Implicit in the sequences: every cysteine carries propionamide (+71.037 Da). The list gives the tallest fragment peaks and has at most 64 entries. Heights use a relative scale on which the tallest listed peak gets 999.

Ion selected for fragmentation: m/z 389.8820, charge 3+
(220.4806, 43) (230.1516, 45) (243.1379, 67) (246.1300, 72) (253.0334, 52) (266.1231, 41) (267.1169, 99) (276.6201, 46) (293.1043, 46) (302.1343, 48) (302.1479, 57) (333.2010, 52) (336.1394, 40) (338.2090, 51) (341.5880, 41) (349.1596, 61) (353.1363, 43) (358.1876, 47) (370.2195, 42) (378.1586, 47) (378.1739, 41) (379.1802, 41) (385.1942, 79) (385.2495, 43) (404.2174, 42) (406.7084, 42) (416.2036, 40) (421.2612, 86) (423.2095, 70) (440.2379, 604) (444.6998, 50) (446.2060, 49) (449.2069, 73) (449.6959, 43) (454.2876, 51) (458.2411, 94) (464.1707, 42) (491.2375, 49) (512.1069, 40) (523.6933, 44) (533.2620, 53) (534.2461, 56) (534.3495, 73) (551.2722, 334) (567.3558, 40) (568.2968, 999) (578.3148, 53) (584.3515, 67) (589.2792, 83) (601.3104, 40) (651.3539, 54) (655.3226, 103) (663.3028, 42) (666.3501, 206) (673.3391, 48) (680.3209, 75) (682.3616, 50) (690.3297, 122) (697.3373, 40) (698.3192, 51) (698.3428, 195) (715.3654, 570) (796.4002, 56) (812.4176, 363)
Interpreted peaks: 440.2379: y4+ | 568.2968: y5+ +Q | 715.3654: y6+ +F | 358.1876: y6++ | 812.4176: y7+ +P | 406.7084: y7++ | 243.1379: b2+ +LE | 423.2095: y4-NH3+ | 551.2722: y5-NH3+ | 698.3428: y6-NH3+ | 338.2090: b3-H2O+ | 266.1231: internal GAH
Putative peptide: LELPFQGAHR
Match probability: 99%
Modifications: none | Theoretical neutral mass: 1166.6196 Da | Mass error: +3.9 ppm | Bond coverage: 5 of 9 | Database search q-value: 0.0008 | Protein: Myelin-associated glycoprotein (MAG, P20916) | Position in protein: 499-508 | Species: Homo sapiens | Precursor neutral mass: 1166.624 Da | Cleavage: one end was not made by the enzyme | Residues whose order the peaks leave open: L1-E2, G7-R10

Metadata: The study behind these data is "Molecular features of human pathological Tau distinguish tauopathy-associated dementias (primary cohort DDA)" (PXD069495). Biological source: Homo sapiens. Conditions of this sample: material: cerebral cortex; clinical group: chronic traumatic encephalopathy; extract: sarkosyl-insoluble fraction. Protease: trypsin. Instrument | timsTOF Pro.